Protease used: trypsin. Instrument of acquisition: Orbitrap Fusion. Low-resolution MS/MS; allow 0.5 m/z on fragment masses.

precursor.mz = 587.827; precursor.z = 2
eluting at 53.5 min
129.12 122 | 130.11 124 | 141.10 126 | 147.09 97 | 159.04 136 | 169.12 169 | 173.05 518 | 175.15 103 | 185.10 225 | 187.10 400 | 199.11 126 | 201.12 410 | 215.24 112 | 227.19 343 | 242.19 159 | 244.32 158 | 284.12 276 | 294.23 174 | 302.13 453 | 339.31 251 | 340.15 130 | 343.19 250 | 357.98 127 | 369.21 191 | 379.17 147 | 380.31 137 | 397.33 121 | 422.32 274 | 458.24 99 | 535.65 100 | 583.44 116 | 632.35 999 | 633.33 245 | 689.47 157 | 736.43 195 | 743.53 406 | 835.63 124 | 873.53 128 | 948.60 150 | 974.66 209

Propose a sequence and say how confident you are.
AETLQPIGAFK (confidence 99%)

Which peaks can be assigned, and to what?
| m/z | ion |
|---|---|
| 147.09 | y1 |
| 294.23 | y2 |
| 422.32 | y4 |
| 632.35 | y6 |
| 873.53 | y8 |
| 974.66 | y9 |
| 201.12 | b2 |
| 302.13 | b3 |
| 129.12 | y1-H2O |
| 130.11 | y1-NH3 |
| 284.12 | b3-H2O |
| 397.33 | b4-H2O |
| 736.43 | b7-NH3 |
| 173.05 | a2 |
| 633.33 | y6 isotope |